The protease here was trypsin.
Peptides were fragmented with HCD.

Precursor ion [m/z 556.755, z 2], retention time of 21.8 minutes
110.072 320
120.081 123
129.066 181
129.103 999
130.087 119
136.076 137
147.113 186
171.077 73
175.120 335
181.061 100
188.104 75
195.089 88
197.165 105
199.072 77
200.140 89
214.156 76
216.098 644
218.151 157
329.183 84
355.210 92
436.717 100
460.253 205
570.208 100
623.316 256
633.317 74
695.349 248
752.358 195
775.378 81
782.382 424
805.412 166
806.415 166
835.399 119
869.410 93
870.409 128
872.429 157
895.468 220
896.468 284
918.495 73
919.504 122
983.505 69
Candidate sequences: {"VNM[+15.9949]EYGLDR": "99%"}
Modified residues: oxidation on M3; Formula: C46H73N13O17S; Matched intensity: 17%; Measured neutral mass: 1111.495 Da; Order not fixed by the main ion series: V1-M3, G6-D8
Ions assigned: Imm-Y at 136.08 | y1+ at 175.12 | y4+ at 460.25 | y5+ at 623.32 | y6+ at 752.36 | y7-CH4SO+ at 835.40